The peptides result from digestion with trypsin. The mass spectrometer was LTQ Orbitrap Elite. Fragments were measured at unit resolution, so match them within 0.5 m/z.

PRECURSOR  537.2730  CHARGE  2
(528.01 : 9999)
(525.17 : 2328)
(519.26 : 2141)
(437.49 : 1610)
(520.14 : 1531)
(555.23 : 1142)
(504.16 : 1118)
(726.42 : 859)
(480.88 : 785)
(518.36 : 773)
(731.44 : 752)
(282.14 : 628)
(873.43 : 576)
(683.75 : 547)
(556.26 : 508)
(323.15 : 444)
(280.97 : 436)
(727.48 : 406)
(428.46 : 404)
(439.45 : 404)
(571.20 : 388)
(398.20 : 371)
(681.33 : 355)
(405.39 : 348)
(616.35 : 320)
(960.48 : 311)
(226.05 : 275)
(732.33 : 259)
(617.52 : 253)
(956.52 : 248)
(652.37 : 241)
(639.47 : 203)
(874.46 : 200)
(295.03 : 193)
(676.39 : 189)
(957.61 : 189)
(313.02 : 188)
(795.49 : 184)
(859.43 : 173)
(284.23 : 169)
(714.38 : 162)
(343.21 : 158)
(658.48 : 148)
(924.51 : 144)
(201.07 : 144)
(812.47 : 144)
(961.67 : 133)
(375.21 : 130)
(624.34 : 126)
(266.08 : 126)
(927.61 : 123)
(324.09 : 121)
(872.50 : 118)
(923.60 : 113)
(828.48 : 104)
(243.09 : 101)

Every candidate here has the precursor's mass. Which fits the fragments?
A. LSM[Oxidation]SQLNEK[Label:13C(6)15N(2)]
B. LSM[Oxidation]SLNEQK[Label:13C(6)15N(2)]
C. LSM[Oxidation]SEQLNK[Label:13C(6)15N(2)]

Which one? A, LSM[Oxidation]SQLNEK[Label:13C(6)15N(2)]. Per candidate, the matched b and y ions number 10 for A, 7 for B and 7 for C.

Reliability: 99%
Matched peaks:
- 398.20: y3
- 437.49: y7^2
- 480.88: y8^2
- 528.01: precursor-H2O^2
- 639.47: y5
- 726.42: y6
- 727.48: y6+i
- 873.43: y7
- 874.46: y7+i
- 960.48: y8
- 961.67: y8+i